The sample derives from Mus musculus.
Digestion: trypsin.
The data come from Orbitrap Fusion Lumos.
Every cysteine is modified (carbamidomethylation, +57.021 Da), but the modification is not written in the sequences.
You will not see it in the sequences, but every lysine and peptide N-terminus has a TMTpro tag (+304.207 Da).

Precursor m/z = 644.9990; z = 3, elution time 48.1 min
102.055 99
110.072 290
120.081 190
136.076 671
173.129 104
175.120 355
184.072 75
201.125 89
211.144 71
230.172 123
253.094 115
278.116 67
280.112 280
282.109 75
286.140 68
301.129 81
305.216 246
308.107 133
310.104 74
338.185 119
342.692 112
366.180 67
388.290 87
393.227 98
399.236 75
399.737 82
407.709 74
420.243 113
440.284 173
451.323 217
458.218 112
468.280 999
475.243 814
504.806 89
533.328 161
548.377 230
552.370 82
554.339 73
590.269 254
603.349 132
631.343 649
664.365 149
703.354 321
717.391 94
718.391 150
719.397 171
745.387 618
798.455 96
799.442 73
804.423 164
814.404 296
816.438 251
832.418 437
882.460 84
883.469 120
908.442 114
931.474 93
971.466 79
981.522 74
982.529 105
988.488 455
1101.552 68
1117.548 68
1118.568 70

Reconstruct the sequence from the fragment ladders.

Since the precursor at m/z 644.9990 has charge 3+, its neutral mass is 1931.975 Da.

Reading from the C-terminal end, the y series starts at water plus a proton (19.018):
y1 175.120: +156.102 = R
y2 338.185: +163.065 = Y
y3 475.243: +137.058 = H
y4 590.269: +115.026 = D
y5 703.354: +113.085 = L/I
y6 816.438: +113.084 = L/I
y7 931.474: +115.036 = D
y8 988.488: +57.014 = G
What remains between the final y ion and the whole peptide (MH+)? 944.49 = a stretch that the mass alone does not identify

b ions: N-terminus first, starting mass one proton (1.007):
b1 468.280: +467.273 = Y with the terminal +304.21
b2 631.343: +163.063 = Y
b3 745.387: +114.044 = N
b4 832.418: +87.031 = S
b 1117.548: +285.130 = a gap that may be E + R, or V + W (this step gives no order)

The complement of y 988.488 lies 113.08 from b 832.418: L/I

The peptide in the match is YYNSIGDIIDHYR, at 1931.970 Da by calculation. The masses do not tell L from I, so that choice is not read from the ladders.

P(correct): 99%
Explained peaks:
175.120 → y1 +R
338.185 → y2 +Y
475.243 → y3 +H
590.269 → y4 +D
703.354 → y5 +I
816.438 → y6 +I
931.474 → y7 +D
988.488 → y8 +G
468.280 → b1 +Y
631.343 → b2 +Y
745.387 → b3 +N
832.418 → b4 +S
1117.548 → b7 +IGD
458.218 → y3-NH3
971.466 → y8-NH3
814.404 → b4-H2O
440.284 → a1
603.349 → a2
717.391 → a3
804.423 → a4
173.129 → int. SI-CO
201.125 → int. SI
253.094 → int. DH
278.116 → int. YN
286.140 → int. IGD
301.129 → int. HY
366.180 → int. IDH
110.072 → imm(H)
136.076 → imm(Y)
305.216 → tag ion